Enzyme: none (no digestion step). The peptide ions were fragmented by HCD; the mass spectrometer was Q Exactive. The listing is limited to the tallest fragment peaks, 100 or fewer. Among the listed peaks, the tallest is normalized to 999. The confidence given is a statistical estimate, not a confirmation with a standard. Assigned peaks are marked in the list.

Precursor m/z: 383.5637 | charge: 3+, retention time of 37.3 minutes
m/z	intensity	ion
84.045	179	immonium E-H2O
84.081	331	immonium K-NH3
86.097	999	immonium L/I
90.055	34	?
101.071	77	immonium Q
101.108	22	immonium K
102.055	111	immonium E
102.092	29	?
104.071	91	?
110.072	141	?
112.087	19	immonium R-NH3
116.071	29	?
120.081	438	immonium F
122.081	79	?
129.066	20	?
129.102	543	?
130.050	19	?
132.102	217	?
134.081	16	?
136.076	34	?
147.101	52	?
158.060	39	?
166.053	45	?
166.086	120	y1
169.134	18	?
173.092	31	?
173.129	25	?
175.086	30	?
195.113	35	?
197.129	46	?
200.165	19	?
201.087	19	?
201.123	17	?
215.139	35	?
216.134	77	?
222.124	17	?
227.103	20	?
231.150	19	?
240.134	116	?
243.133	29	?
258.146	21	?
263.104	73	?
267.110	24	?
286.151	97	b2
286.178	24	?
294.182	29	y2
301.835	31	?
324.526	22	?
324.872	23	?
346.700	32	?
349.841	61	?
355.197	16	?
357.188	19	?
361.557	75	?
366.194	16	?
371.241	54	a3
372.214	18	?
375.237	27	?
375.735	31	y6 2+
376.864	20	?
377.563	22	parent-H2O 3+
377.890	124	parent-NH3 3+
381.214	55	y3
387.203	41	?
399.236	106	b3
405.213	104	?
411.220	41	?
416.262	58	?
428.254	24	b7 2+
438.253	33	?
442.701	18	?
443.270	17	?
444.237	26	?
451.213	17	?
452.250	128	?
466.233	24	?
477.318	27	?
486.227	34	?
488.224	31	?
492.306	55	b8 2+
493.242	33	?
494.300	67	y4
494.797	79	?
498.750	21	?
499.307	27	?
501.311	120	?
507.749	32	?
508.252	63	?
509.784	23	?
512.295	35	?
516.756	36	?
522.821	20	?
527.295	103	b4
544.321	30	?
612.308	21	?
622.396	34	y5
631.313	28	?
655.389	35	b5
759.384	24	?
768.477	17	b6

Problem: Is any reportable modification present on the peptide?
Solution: No, none to report.

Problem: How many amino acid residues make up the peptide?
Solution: Residue count: 9.

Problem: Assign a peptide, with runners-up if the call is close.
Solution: RELQKLSKF 0.99